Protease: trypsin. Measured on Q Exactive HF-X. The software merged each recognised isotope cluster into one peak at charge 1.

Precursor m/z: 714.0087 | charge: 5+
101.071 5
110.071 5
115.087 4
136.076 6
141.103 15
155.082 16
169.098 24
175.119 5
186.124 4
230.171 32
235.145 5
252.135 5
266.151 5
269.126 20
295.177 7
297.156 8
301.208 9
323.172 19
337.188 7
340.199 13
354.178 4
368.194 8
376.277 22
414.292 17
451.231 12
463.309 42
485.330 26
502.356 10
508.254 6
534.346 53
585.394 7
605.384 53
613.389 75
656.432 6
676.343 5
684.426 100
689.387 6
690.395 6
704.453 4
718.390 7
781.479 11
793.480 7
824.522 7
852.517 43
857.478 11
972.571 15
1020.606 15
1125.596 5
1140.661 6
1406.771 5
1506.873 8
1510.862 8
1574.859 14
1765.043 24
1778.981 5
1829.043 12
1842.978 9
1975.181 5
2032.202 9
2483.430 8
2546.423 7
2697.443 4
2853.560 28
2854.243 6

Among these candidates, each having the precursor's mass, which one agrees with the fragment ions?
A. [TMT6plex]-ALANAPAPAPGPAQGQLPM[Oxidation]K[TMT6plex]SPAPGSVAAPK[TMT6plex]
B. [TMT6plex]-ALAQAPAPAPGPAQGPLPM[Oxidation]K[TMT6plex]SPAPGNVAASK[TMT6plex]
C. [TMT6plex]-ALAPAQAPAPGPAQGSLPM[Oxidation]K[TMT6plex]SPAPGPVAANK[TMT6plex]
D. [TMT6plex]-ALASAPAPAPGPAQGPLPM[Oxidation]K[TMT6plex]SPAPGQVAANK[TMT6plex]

[TMT6plex]-ALAQAPAPAPGPAQGPLPM[Oxidation]K[TMT6plex]SPAPGNVAASK[TMT6plex], listed as B.

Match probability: 98%
Annotated peaks: 684.43 is b5, 613.39 is b4, 534.35 is y3, 605.38 is y4, 852.52 is b7, 463.31 is y2, 230.17 is tag ion, 485.33 is b3, 169.10 is int(AP), 1765.04 is y14-CH4SO, 376.28 is y1, 269.13 is int(PGN), 323.17 is int(PAPG), 414.29 is b2, 155.08 is int(PG), 1020.61 is b9, 141.10 is int(AP-CO), 972.57 is y8, 1829.04 is y14, 451.23 is int(PGPAQ), 857.48 is int(PM[Oxidation]K[TMT6plex]SPA), 781.48 is b6, 2032.20 is y17-CH4SO, 301.21 is b1, 368.19 is int(AQAP), 297.16 is int(QAP), 337.19 is int(APAP), 585.39 is a4, 2546.42 is y22, 824.52 is a7, 656.43 is a5, 508.25 is int(PGPAQG), 1140.66 is y10, 689.39 is int(PM[Oxidation]K[TMT6plex]S), 266.15 is int(PAP), 101.07 is imm(Q), 1975.18 is y16-CH4SO, 252.14 is int(PGP), 704.45 is y5, 354.18 is int(GPAQ)